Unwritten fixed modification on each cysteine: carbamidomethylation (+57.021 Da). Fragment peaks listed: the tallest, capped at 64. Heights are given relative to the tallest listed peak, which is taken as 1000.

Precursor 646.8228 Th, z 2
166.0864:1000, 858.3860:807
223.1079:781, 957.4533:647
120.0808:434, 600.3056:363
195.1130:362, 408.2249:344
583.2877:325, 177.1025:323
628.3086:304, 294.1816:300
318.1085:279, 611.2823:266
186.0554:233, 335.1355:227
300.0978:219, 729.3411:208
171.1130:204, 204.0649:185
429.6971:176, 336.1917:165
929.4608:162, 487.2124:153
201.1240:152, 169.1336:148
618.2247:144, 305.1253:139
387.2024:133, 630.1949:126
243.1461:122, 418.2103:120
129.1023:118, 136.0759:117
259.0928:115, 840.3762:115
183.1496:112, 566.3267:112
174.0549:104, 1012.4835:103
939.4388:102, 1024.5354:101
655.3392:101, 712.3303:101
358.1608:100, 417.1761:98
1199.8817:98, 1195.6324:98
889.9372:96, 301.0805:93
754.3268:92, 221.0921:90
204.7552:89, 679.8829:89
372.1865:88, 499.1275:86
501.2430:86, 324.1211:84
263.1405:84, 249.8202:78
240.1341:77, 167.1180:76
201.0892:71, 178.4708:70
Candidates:
1) NKEDLEEVLGF (99%)
Mods: none; Elemental formula: C57H89N13O21; Calculated monoisotopic mass: 1291.6296 Da; Share of listed intensity explained: 46%; Backbone bonds with an ion: 9 of 10; From protein: tRNA-intron lyase (tsen-2, Q9U218); Residues: 26-36; Taxon: Caenorhabditis elegans
Peaks accounted for: imm. F at 120.0808; y1 at 166.0864; internal LG at 171.1130; y2 at 223.1079; b2 at 243.1461; internal EE at 259.0928; y3 at 336.1917; internal EDL at 358.1608; b3 at 372.1865; b7 2+ at 429.6971; b4 at 487.2124; b5 at 600.3056; b6 at 729.3411; b7-H2O at 840.3762; b7 at 858.3860; a8 at 929.4608; b8-H2O at 939.4388; b8 at 957.4533

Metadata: The biological source of the sample is Caenorhabditis elegans. Sample details: strain: syp-4::ha(ie29); gfp::cosa-1(meIs8); genotype: HA-tagged SYP-4, GFP-tagged COSA-1; material: meiotic nuclei from germline; time: young adult (48 hours after L1); medium: peptone-enriched nematode growth medium with E. coli OP50; treatment: bait: anti-HA antibody (SYP-4::HA); extract: anti-HA immunoprecipitation, in-gel digestion. For digestion, chymotrypsin was used.